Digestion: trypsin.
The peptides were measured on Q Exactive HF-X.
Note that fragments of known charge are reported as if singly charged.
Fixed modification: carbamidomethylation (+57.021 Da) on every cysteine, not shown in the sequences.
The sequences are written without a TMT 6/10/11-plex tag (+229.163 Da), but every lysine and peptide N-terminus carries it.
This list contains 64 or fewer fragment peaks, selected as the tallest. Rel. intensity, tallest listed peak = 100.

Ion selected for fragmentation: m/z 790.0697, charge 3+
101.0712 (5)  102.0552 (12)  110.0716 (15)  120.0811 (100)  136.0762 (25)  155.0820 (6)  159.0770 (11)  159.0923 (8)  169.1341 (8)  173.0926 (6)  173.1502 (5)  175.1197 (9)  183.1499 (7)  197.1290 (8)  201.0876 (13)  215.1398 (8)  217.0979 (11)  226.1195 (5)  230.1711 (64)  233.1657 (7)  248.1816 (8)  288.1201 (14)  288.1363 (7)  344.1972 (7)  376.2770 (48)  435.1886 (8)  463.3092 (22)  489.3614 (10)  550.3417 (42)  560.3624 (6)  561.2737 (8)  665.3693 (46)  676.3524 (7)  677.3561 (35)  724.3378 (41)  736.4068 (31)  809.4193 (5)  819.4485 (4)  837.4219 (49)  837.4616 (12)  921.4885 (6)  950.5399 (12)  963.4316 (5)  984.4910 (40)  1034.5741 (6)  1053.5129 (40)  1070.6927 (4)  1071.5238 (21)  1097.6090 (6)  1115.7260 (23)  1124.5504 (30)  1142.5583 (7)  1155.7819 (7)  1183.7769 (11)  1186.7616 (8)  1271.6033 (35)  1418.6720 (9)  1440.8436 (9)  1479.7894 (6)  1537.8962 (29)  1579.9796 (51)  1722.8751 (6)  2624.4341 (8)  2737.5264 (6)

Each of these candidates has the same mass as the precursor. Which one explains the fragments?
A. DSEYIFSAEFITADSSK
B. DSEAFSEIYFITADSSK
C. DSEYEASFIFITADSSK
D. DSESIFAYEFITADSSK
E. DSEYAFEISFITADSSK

A, peptide DSEYIFSAEFITADSSK. b and y ion matches: 16 for A, 11 for B, 12 for C, 12 for D and 12 for E.

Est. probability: 99%
Annotation: y1 +K at 376.2770, y2 +S at 463.3092, y3 +S at 550.3417, y4 +D at 665.3693, y5 +A at 736.4068, y6 +T at 837.4616, y7 +I at 950.5399, y8 +F at 1097.6090, b3 +DSE at 561.2737, b4 +Y at 724.3378, b5 +I at 837.4219, b6 +F at 984.4910, b7 +S at 1071.5238, b8 +A at 1142.5583, b9 +E at 1271.6033, b10 +F at 1418.6720, y6-H2O at 819.4485, b7-H2O at 1053.5129, b8-H2O at 1124.5504, internal-TA-H2O at 155.0820, internal-SA at 159.0770, internal-TA at 173.0926, internal-IT-H2O at 197.1290, internal-AE at 201.0876, internal-IT at 215.1398, internal-SAE at 288.1201, internal-FSAE at 435.1886, Imm-E at 102.0552, Imm-F at 120.0811, Imm-Y at 136.0762, whole tag at 230.1711